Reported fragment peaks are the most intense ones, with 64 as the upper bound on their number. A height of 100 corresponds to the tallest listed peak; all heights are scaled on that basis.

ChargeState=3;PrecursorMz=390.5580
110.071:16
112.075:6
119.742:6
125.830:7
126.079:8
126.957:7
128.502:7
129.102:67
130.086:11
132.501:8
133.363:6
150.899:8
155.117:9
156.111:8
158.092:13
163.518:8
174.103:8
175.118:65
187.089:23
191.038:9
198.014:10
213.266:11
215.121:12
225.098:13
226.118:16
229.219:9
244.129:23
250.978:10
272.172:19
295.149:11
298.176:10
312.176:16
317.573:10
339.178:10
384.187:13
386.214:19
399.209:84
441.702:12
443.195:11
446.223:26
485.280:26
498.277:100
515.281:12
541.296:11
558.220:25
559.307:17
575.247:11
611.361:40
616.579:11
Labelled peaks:
175.118 → y(1) +R
312.176 → y(2) +H
399.209 → y(3) +S
498.277 → y(4) +V
611.361 → y(5) +I
244.129 → b(2) +DK
446.223 → b(4) +TT
559.307 → b(5) +I
158.092 → y(1)-NH3
295.149 → y(2)-NH3
226.118 → b(2)-H2O
541.296 → b(5)-H2O
225.098 → internal SH
110.071 → Imm-H
Best hit: DKTTIIVSHR
Confidence: 0.98
Modifications: none
Chemical formula: C50H88N16O16
Calculated mass: 1168.6564 Da
Share of listed intensity explained: 50%
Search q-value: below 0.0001
Protein: ABC transporter related (Fjoh_2200, A5FHT7)
Position in protein: 535-544
Species: Flavobacterium johnsoniae
Observed mass: 1168.652 Da

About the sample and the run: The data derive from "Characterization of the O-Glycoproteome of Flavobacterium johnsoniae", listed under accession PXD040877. The origin of the sample is Flavobacterium johnsoniae UW101. Experimental condition: strain: UW101; extract: SDS-PAGE gel bands, trypsin digest. Proteolysis: trypsin. Recorded on Orbitrap Fusion Lumos.